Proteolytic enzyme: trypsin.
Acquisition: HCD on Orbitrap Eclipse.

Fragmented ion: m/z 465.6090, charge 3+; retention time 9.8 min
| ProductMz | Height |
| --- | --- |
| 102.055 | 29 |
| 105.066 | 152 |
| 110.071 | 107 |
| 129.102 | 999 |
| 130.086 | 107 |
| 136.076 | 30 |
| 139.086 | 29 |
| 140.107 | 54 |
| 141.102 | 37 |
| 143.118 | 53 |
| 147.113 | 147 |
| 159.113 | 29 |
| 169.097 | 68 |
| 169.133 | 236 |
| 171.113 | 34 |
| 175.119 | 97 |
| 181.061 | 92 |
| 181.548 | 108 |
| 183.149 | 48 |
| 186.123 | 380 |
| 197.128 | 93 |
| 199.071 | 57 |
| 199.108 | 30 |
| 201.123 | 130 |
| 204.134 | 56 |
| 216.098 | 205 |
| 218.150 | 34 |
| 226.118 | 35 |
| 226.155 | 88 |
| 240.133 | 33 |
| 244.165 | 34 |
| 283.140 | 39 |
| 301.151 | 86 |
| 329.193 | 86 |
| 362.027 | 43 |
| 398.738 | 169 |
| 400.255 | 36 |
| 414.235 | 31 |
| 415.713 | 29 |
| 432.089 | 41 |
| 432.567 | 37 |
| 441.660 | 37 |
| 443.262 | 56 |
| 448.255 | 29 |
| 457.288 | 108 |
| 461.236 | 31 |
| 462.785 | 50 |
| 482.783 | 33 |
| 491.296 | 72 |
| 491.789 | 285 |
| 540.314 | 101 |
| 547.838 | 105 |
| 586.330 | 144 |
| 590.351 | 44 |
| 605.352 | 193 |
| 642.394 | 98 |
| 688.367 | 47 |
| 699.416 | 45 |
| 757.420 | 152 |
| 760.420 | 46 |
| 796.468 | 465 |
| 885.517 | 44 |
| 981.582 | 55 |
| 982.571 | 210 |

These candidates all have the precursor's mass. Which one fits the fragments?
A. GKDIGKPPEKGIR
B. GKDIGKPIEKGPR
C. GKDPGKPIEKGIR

Option B, GKDIGKPIEKGPR. Matched b and y ion counts: 12 for A, 15 for B and 5 for C.

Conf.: 0.99
Ions assigned: 102.055 E immonium | 169.097 b2-NH3 | 175.119 y1 | 186.123 b2 | 199.108 b4-NH3++ | 283.140 b3-H2O | 301.151 b3 | 329.193 y3 | 398.738 y7++ | 414.235 b4 | 457.288 y4 | 462.785 y8++ | 482.783 y9-NH3++ | 491.296 y9++ | 547.838 y10++ | 586.330 y5 | 605.352 y11++ | 699.416 y6 | 796.468 y7 | 981.582 y9